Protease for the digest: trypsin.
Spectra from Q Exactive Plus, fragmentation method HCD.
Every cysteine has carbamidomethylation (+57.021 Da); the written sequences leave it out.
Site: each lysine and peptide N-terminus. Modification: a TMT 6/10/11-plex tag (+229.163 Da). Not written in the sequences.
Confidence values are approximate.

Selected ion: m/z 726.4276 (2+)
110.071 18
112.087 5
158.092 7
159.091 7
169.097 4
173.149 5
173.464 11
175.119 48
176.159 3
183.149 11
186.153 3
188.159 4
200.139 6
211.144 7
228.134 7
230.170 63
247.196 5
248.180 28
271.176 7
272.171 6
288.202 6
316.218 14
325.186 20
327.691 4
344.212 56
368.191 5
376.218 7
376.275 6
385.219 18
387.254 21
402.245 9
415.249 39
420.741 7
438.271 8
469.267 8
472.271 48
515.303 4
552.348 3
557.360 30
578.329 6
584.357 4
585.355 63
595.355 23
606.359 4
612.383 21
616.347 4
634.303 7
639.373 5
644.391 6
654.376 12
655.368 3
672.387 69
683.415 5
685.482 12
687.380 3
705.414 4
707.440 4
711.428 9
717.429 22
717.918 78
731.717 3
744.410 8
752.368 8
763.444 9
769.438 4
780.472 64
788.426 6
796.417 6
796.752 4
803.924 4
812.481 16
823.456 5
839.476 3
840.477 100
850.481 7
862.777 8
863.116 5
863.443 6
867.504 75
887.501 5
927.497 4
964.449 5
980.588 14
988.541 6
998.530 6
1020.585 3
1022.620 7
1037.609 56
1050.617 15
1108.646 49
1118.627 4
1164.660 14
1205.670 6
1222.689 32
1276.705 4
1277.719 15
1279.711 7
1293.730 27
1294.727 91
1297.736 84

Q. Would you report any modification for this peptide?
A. No, nothing to report.

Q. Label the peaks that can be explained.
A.
immonium R-NH3	112.087
y1-NH3	158.092
int(PA)	169.097
y1	175.119
int(PI-CO)	183.149
int(IN-CO)	200.139
int(PI)	211.144
int(IN)	228.134
whole tag	230.170
y2-NH3	271.176
y2	288.202
a1	316.218
int(PIN)	325.186
b1	344.212
y3-NH3	385.219
a2	387.254
y3	402.245
b2	415.249
int(PINL)	438.271
b3	472.271
a4	557.360
b4	585.355
y5-NH3	595.355
int(PAPINL)	606.359
y5	612.383
a5	644.391
b5-H2O	654.376
b5	672.387
y6	683.415
precursor-H2O^2	717.429
precursor-NH3^2	717.918
y7-NH3	763.444
b6	769.438
y7	780.472
a7	812.481
b7-NH3	823.456
b7	840.477
y8-NH3	850.481
y8	867.504
y9	980.588
y10-NH3	1020.585
a9	1022.620
y10	1037.609
b9	1050.617
y11	1108.646
b10	1164.660

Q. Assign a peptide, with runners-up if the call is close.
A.
1) NAGISPAPINLR | 99%

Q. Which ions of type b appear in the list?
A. b1, b2, b3, b4, b5, b6, b7, b9 and b10.

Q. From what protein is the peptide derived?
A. Vacuolar protein sorting-associated protein 1 (CTHT_0061810, G0SFF0, Chaetomium thermophilum), residues 146 to 157.

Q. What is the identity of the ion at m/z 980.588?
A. The ion at m/z 980.588 is y9, corresponding to the last 9 residues (ISPAPINLR), charge 1+.